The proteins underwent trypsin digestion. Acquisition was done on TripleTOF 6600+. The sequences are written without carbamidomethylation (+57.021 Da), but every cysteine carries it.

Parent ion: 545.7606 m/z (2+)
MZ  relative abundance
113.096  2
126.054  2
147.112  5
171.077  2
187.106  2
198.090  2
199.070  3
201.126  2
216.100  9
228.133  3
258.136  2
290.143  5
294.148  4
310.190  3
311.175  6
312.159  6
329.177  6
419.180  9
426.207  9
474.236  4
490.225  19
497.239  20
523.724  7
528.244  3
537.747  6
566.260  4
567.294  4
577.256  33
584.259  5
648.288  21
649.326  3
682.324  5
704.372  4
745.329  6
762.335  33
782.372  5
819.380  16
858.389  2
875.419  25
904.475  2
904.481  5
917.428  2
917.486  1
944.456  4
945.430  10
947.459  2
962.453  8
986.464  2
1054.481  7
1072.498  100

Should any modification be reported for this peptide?
The answer is no.

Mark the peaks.
b(2)-18 = 198.090, b(2)-17 = 199.070, b(2) = 216.100, int LN = 228.133, y(2) = 290.143, b(3)-18 = 311.175, b(3)-17 = 312.159, b(3) = 329.177, y(3) = 419.180, y(4) = 490.225, b(5)-17 = 497.239, y(5) = 577.256, b(6)-17 = 584.259, y(6) = 648.288, y(7) = 762.335, y(8)-17 = 858.389, y(8) = 875.419, y(9)-18 = 944.456, y(9)-17 = 945.430, y(9) = 962.453

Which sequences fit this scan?
1. QSLNASAEDR [near certain]

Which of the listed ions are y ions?
y2, y3, y4, y5, y6, y7, y8 and y9.

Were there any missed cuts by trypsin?
Missed sites: 0.